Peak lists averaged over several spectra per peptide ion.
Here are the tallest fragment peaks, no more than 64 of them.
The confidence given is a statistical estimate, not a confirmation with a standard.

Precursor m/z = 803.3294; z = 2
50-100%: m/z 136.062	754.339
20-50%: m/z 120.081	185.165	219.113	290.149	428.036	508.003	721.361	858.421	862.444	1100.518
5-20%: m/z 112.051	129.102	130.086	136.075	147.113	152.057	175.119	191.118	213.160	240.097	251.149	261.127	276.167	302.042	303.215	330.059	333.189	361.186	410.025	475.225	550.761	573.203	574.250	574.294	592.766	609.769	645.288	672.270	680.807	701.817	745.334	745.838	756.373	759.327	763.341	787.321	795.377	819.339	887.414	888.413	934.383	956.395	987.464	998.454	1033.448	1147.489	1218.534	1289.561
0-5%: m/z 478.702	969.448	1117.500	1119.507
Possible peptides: {"FAAAC[Carbamidomethyl]EHFVSRGS[Phospho]S": 0.70, "FAAAC[Carbamidomethyl]EHFVS[Phospho]RGSS": 0.25}
Fragment ions (top candidate): F immonium at 120.081, a2 at 191.118, b2 at 219.113, b3 at 290.149, a4 at 333.189, b4 at 361.186, y5-H3PO4 at 475.225, y8 2+ at 478.702, y5 at 573.203, y10-H3PO4 2+ at 574.250, y6-H3PO4 at 574.294, y11-H3PO4 2+ at 609.769, y12-H3PO4 2+ at 645.288, y6 at 672.270, y13-H3PO4 2+ at 680.807, b13-H3PO4 2+ at 701.817, y7-H3PO4 at 721.361, precursor-H3PO4 2+ at 754.339, a7 at 759.327, b7 at 787.321, y7 at 819.339, y8-H3PO4 at 858.421, b8 at 934.383, y8 at 956.395, y9-H3PO4 at 987.464, b9 at 1033.448, y10-H3PO4 at 1147.489, y11-H3PO4 at 1218.534, y12-H3PO4 at 1289.561

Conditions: The sample analysed here came from Escherichia coli. Fragmentation method: HCD.